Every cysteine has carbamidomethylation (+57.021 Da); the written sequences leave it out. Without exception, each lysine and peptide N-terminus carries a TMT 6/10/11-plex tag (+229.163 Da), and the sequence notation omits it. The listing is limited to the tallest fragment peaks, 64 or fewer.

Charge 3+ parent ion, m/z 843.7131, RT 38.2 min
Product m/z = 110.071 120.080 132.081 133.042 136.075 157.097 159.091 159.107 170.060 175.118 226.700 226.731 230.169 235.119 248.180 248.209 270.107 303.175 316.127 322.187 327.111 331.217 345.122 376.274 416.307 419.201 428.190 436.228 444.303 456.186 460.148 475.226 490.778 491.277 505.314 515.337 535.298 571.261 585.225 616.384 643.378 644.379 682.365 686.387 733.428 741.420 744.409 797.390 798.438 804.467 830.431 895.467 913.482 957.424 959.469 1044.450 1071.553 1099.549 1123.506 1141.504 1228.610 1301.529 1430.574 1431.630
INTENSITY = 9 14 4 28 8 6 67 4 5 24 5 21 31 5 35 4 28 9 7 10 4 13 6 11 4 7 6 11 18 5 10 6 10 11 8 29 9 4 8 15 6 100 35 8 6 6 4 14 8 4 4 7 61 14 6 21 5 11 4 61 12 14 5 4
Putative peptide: TLAEPGDWECPSCDFVNFR, 99%
Mods: only the fixed ones; Chemical formula: C108[13C]4H162N27[15N]O35S2; Calculated monoisotopic mass: 2528.1303 Da; Precursor error: -5.1 ppm; Bonds covered: 18 of 18; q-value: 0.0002
Explained peaks: y1 at 175.12 | y2 at 322.19 | y3 at 436.23 | y4 at 535.30 | y5 at 682.37 | y6 at 797.39 | y7 at 957.42 | y8 at 1044.45 | y9 at 1141.50 | y9^2 at 571.26 | y10 at 1301.53 | y11 at 1430.57 | b1 at 331.22 | b2 at 444.30 | b3 at 515.34 | b4 at 644.38 | b5 at 741.42 | b6 at 798.44 | b7 at 913.48 | b8 at 1099.55 | b9 at 1228.61 | y3-NH3 at 419.20 | y9-H2O at 1123.51 | b7-H2O at 895.47 | a2 at 416.31 | a4 at 616.38 | a8 at 1071.55 | internal PGD at 270.11 | internal WE at 316.13 | internal CPS-H2O at 327.11 | internal CPS at 345.12 | internal PGDW at 456.19 | internal PSCD at 460.15 | internal PGDWE at 585.23 | immonium F at 120.08 | immonium C(cam) at 133.04 | immonium W at 159.09 | cleaved tag at 230.17

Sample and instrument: Sample source (organism): Arabidopsis thaliana. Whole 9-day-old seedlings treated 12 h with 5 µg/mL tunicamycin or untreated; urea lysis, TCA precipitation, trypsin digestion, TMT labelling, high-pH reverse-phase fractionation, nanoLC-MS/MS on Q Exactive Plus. The sample: material: whole seedlings. Proteins were cut into peptides with trypsin. Precursors were fragmented using HCD.